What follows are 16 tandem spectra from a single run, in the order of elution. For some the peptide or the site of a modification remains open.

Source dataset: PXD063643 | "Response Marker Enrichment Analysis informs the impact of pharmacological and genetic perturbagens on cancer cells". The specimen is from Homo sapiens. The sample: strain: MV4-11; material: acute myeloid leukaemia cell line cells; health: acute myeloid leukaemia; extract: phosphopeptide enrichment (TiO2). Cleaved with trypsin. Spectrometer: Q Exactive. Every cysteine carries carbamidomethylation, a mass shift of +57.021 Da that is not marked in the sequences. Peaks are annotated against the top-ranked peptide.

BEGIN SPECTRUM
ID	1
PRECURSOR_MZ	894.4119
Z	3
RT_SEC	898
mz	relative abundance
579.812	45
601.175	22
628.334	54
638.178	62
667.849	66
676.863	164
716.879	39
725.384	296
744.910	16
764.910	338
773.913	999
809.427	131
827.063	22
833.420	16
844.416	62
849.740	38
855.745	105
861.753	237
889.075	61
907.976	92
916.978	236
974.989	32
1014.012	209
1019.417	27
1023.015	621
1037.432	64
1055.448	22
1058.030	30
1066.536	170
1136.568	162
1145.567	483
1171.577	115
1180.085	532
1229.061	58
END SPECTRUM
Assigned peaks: y10++ (579.812), y11++ (628.334), y12-H2O++ (667.849), y12++ (676.863), y13-NH3++ (716.879), y13++ (725.384), y14-H2O++ (764.910), y14++ (773.913), y15++ (809.427), precursor-H3PO4+++ (861.753), y17-H2O++ (907.976), y17++ (916.978), y19-H2O++ (1014.012), y19++ (1023.015), b11-H3PO4 (1037.432), y20-NH3++ (1058.030), y20++ (1066.536), y22-H2O++ (1136.568), y22++ (1145.567), y23-H3PO4++ (1180.085), y23++ (1229.061)
Possible identities:
  SHS(ph)GTSPDNTAPPPPPPRPQPSHSR 45%
  SHSGT(ph)SPDNTAPPPPPPRPQPSHSR 25%
  SHSGTS(ph)PDNTAPPPPPPRPQPSHSR 15%
  S(ph)HSGTSPDNTAPPPPPPRPQPSHSR 5%
Protein's organism: Homo sapiens

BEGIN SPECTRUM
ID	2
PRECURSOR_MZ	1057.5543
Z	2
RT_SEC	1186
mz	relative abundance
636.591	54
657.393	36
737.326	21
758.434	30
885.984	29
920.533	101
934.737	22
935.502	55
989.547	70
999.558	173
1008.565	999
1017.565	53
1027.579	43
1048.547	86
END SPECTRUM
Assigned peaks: y6 (657.393), y7 (758.434), b17-H3PO4++ (885.984), b8 (920.533), b18-H3PO4++ (935.502), b9-H3PO4 (989.547), precursor-H3PO4++ (1008.565), y10 (1027.579), precursor-H2O++ (1048.547)
Possible identities:
  KTKPPRPDS(ph)PATTPNISVK 90%
Mods: phosphorylation on S9; Theoretical neutral mass: 2113.0933 Da; Precursor mass error: +0.4 ppm; Cleavages seen: 4 of 18; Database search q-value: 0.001; Protein's organism: Homo sapiens

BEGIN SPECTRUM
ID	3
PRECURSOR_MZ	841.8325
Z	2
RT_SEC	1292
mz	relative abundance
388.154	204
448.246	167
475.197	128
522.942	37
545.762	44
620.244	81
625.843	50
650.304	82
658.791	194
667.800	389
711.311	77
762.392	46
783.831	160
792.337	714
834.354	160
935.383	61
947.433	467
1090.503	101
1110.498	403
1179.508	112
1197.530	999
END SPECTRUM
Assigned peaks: b3 (388.154), y4 (448.246), b4 (475.197), b5-H2O (620.244), y6 (650.304), y12-H3PO4++ (667.800), y13-H3PO4++ (711.311), y8-H3PO4 (834.354), b8-H3PO4 (935.383), y9-H3PO4 (947.433), y10-H3PO4 (1110.498), y11-H3PO4 (1197.530)
Possible identities:
  YSHSYLS(ph)DSDTEAK 90%
  YSHSYLSDS(ph)DTEAK 5%
Mods: phosphorylation on S7; Theoretical neutral mass: 1681.6509 Da; Precursor mass error: -0.3 ppm; Cleavages seen: 4 of 13; Protein's organism: Homo sapiens

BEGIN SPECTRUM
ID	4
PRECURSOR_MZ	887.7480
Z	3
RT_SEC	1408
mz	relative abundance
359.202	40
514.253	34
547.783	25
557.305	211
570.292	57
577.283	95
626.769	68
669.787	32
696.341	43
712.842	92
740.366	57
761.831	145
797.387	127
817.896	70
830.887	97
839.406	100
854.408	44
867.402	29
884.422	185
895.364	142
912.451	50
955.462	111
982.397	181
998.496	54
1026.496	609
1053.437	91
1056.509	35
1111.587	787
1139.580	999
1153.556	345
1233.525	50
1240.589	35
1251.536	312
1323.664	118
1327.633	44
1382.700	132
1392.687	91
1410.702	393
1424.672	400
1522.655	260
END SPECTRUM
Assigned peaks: y3 (359.202), y5 (557.305), b12++ (570.292), y13-H3PO4++ (577.283), y14++ (669.787), y16-H3PO4++ (712.842), y8-H3PO4 (740.366), y16++ (761.831), y9-H3PO4 (797.387), y10-H3PO4 (884.422), y9 (895.364), b10 (912.451), y11-H3PO4 (955.462), y10 (982.397), a11 (998.496), b11 (1026.496), y11 (1053.437), y12-H3PO4 (1056.509), a12 (1111.587), b12 (1139.580), y13-H3PO4 (1153.556), y13-H2O (1233.525), y14-H3PO4 (1240.589), y13 (1251.536), b14 (1323.664), y15-H3PO4 (1327.633), a15 (1382.700), b15-H2O (1392.687), b15 (1410.702), y16-H3PO4 (1424.672), y16 (1522.655)
Possible identities:
  ATASPRPSSGNIPSSPTASGGGS(ph)PTSPR 90%
Mods: phosphorylation on S23; Theoretical neutral mass: 2660.2192 Da; Precursor mass error: +1.1 ppm; Cleavages seen: 10 of 27; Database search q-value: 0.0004; Protein's organism: Homo sapiens

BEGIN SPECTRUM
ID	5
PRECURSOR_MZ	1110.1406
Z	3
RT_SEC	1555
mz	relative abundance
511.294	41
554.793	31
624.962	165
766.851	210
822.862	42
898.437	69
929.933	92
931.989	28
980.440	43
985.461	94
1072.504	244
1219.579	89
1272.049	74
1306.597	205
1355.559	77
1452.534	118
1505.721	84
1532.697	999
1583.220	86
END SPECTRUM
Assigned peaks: y4 (511.294), y14++ (766.851), y8 (898.437), y17++ (929.933), y9 (985.461), y10 (1072.504), y11 (1219.579), y12 (1306.597), b13-H2O (1452.534), y14 (1532.697)
Possible identities:
  TNSDSALHQSTM(ox)T(ph)PTQPESFSSGSQDVHQK 25%
  TNSDS(ph)ALHQSTM(ox)TPTQPESFSSGSQDVHQK 15%
  TNSDSALHQS(ph)TM(ox)TPTQPESFSSGSQDVHQK 15%
  TNS(ph)DSALHQSTM(ox)TPTQPESFSSGSQDVHQK 15%

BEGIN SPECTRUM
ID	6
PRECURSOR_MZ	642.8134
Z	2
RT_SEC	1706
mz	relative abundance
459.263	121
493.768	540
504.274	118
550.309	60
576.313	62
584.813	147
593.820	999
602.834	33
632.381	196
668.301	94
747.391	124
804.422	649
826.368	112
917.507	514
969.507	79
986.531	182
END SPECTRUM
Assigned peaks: y8++ (459.263), y9-H3PO4++ (493.768), y4 (504.274), y10-H3PO4++ (550.309), precursor-H3PO4++ (593.820), y5 (632.381), y6 (747.391), y7 (804.422), y8 (917.507), y9-H3PO4 (986.531)
Possible identities:
  SLS(ph)LGDKEISR 99%
Mods: phosphorylation on S3; Theoretical neutral mass: 1283.6122 Da; Precursor mass error: +0.0 ppm; Cleavages seen: 5 of 10; Protein's organism: Homo sapiens

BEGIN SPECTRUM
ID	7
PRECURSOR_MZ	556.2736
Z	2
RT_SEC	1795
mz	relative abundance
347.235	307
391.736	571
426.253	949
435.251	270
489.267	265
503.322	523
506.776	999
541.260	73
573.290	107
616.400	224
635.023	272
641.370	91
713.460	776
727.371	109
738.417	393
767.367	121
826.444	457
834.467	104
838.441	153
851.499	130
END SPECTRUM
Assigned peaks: y3 (347.235), y8-H3PO4++ (391.736), y9-H3PO4++ (435.251), y5 (503.322), y6 (616.400), y7 (713.460)
Possible identities:
  SGSS(ph)PLGVVTK 80%
  SGS(ph)SPLGVVTK 15%
Protein's organism: Homo sapiens

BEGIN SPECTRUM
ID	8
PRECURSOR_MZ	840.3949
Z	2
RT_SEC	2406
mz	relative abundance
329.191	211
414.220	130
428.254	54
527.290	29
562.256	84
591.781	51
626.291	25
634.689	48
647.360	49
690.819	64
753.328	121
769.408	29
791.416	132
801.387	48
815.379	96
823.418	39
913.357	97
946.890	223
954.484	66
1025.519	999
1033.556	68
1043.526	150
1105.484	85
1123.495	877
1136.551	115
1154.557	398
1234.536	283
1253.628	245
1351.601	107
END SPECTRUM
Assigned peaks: b5 (428.254), y9++ (562.256), y6 (753.328), precursor-H3PO4++ (791.416), y7-H3PO4 (815.379), y7 (913.357), y9-H3PO4 (1025.519), y9-H2O (1105.484), y9 (1123.495), y10-H3PO4 (1154.557), y10-H2O (1234.536), y11-H3PO4 (1253.628), y11 (1351.601)
Possible identities:
  SLGAVEPICSVNT(ph)PR 75%
  SLGAVEPICS(ph)VNTPR 15%
Protein's organism: Homo sapiens

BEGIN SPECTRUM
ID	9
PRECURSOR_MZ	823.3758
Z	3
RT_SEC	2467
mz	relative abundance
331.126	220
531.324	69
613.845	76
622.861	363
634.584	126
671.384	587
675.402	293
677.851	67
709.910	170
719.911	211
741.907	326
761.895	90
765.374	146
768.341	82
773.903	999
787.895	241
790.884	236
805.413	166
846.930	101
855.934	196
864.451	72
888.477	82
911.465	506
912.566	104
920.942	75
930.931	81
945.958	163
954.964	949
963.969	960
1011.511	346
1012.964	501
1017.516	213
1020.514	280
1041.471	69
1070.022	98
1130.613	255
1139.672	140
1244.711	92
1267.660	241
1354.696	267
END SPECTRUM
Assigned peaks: b4 (331.126), y4 (531.324), y11++ (677.851), y13-H3PO4++ (761.895), y14-H3PO4++ (805.413), y15-H3PO4++ (855.934), y7 (888.477), y17-H3PO4++ (963.969), y17++ (1012.964), y8 (1017.516), y18-H3PO4++ (1020.514), y9 (1130.613), y10 (1267.660), y11 (1354.696)
Possible identities:
  GSDALSETSS(ph)VSHIEDLEKVER 85%
  GSDALSETS(ph)SVSHIEDLEKVER 10%
Mods: phosphorylation on S10; Theoretical neutral mass: 2467.1116 Da; Precursor mass error: -2.4 ppm; Cleavages seen: 8 of 21; Protein's organism: Homo sapiens

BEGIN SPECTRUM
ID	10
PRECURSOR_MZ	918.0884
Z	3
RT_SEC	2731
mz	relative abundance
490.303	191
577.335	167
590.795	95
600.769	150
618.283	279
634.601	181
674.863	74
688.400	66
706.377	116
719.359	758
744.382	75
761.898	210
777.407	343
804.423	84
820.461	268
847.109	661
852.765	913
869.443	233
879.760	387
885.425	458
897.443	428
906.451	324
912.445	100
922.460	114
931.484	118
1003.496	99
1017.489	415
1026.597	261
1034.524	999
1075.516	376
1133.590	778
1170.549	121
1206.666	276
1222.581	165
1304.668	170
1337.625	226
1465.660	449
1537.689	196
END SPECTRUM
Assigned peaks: y4 (490.303), y5 (577.335), y12++ (674.863), y6 (706.377), y7 (777.407), precursor-H3PO4+++ (885.425), b9-H3PO4 (897.443), y8 (906.451), y9-NH3 (1017.489), y9 (1034.524), y10 (1133.590)
Possible identities:
  EGALS(ph)RVSDES(ph)LSKVQEAESPVFK 40%
  EGALSRVS(ph)DES(ph)LSKVQEAESPVFK 25%
  EGALS(ph)RVSDESLS(ph)KVQEAESPVFK 10%
  EGALSRVS(ph)DESLS(ph)KVQEAESPVFK 5%
Protein's organism: Homo sapiens

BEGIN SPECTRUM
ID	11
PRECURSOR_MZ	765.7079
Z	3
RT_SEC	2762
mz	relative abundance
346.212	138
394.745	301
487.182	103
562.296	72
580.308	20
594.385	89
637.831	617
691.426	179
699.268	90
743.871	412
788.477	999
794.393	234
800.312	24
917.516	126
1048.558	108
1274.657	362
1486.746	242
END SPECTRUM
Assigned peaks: y6++ (346.212), y7++ (394.745), internal PEME (487.182), y10-H2O++ (580.308), y11++ (637.831), y6 (691.426), internal PDPEME (699.268), y13++ (743.871), y7 (788.477), y14++ (794.393), y8 (917.516), y9 (1048.558), y11 (1274.657), y13 (1486.746)
Possible identities:
  LSS(ph)LNLTPDPEMEPPPKPPR 45%
  LS(ph)SLNLTPDPEMEPPPKPPR 40%
Protein's organism: Homo sapiens

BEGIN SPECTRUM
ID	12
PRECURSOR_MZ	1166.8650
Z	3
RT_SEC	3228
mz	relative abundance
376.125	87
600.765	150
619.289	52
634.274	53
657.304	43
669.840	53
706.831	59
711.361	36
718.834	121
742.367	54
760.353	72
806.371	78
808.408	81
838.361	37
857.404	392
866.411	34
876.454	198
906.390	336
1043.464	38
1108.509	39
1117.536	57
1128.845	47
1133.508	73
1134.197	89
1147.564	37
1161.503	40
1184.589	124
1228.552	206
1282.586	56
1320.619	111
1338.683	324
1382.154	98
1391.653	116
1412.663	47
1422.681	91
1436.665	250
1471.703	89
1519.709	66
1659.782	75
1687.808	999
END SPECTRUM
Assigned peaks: internal PPT(ph) (376.125), y13-H3PO4++ (669.840), y13++ (718.834), y14-H3PO4++ (760.353), y16-H3PO4++ (857.404), y7 (876.454), y16++ (906.390), y8 (1043.464), precursor-H3PO4+++ (1134.197), y11-H3PO4 (1184.589), b25++ (1228.552), y11 (1282.586), b13 (1320.619), y13-H3PO4 (1338.683), b14 (1391.653), y27-H3PO4++ (1422.681), y13 (1436.665), y14-H3PO4 (1519.709), b17 (1687.808)
Possible identities:
  AFAAVPTSHPPEDAPAQPPT(ph)PGPAAS(ph)PEQLSFR 90%
Mods: phosphorylation on T20 and phosphorylation on S26; Theoretical neutral mass: 3497.5694 Da; Precursor mass error: +1.1 ppm; Cleavages seen: 7 of 32; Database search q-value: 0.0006; Protein's organism: Homo sapiens

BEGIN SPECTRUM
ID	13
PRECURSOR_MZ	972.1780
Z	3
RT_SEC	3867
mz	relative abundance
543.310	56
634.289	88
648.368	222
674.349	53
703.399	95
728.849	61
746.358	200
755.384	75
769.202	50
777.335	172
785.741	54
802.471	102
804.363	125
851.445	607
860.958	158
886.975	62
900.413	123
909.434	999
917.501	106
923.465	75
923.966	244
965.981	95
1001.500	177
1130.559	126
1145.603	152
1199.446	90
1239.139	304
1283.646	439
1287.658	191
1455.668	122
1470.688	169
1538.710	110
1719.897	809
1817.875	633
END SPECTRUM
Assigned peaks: y7 (703.399), y15-H3PO4++ (755.384), y8 (802.471), y15++ (804.363), y17++ (909.434), y9 (917.501), y18++ (965.981), y19++ (1001.500), y11 (1145.603), y25-H3PO4++ (1239.139), y14 (1470.688), y17-H3PO4 (1719.897), y17 (1817.875)
Possible identities:
  ILLSQTTGVAIPLHASS(ph)LDDVSLASTPK 65%
  ILLSQTTGVAIPLHAS(ph)SLDDVSLASTPK 25%
Protein's organism: Homo sapiens

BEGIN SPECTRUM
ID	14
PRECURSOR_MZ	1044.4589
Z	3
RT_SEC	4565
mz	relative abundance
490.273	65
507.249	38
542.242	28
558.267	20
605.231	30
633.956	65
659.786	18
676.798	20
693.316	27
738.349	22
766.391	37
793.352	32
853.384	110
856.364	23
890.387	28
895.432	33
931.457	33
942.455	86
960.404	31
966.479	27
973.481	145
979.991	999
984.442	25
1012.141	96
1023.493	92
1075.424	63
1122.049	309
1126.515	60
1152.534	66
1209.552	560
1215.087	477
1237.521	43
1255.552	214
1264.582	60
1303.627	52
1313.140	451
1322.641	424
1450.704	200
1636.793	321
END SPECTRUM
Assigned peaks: y4 (490.273), b6-H3PO4 (507.249), b6 (605.231), b8-H3PO4 (693.316), y6 (766.391), y7 (895.432), y15++ (931.457), y16++ (979.991), y8 (1023.493), y20-H3PO4++ (1122.049), y9 (1152.534), y10 (1209.552), y22-H3PO4++ (1215.087), y22-NH3++ (1255.552), y24-H3PO4++ (1313.140), y11 (1322.641), y12 (1450.704), y13 (1636.793)
Possible identities:
  S(ph)PGSPVGEGTGS(ph)PPKWQIGEQEFEALMR 40%
  SPGS(ph)PVGEGTGS(ph)PPKWQIGEQEFEALMR 40%
  S(ph)PGSPVGEGT(ph)GSPPKWQIGEQEFEALMR 10%
  SPGS(ph)PVGEGT(ph)GSPPKWQIGEQEFEALMR 10%
Protein's organism: Homo sapiens

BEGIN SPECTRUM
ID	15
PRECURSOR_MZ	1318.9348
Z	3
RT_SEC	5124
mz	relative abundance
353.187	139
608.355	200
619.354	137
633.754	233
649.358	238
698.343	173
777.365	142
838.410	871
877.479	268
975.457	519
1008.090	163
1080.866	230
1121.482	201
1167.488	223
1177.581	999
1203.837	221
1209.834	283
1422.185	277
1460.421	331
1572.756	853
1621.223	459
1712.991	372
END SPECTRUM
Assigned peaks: b3 (353.187), y6-H3PO4 (608.355), y13-H3PO4++ (649.358), y13++ (698.343), y15++ (777.365), y9-H3PO4 (877.479), y9 (975.457), y28++ (1572.756), y29++ (1621.223)
Possible identities:
  (pyro)-QIQPS(ph)PPWSYDQSYQYLGSIASPSVHPATPIS(ph)PGR 25%
  (pyro)-QIQPSPPWSYDQSYQYLGSIAS(ph)PSVHPATPIS(ph)PGR 10%
  (pyro)-QIQPSPPWS(ph)YDQSYQYLGSIASPSVHPATPIS(ph)PGR 5%

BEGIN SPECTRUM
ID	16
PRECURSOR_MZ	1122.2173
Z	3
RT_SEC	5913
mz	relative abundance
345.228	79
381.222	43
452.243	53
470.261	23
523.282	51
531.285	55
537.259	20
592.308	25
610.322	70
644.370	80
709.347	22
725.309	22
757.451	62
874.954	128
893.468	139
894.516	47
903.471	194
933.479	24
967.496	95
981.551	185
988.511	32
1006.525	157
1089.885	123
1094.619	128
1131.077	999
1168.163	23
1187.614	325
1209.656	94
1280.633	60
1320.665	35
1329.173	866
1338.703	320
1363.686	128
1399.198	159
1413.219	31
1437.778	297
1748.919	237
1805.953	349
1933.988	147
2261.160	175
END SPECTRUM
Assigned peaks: y3 (345.228), b5-H2O (452.243), b5 (470.261), b6-H2O (523.282), y5 (531.285), b7-H3PO4 (610.322), y6 (644.370), y7 (757.451), y16++ (874.954), y8 (894.516), y17++ (903.471), y19++ (967.496), y9 (981.551), b11-H3PO4 (1006.525), y10 (1094.619), y22++ (1131.077), y23++ (1187.614), y11 (1209.656), y25++ (1280.633), y12-H2O (1320.665), y26++ (1329.173), y12 (1338.703), y27-H3PO4++ (1363.686), y28-H3PO4++ (1399.198), y13 (1437.778), y16 (1748.919), y17 (1805.953), y19 (1933.988), y22 (2261.160)
Possible identities:
  SPLTAAS(ph)PGELPTEGAGPDVVEDISHLLADVAR 98%
Mods: phosphorylation on S7; Theoretical neutral mass: 3363.6235 Da; Precursor mass error: +1.9 ppm; Cleavages seen: 18 of 32; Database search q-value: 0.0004; Protein's organism: Homo sapiens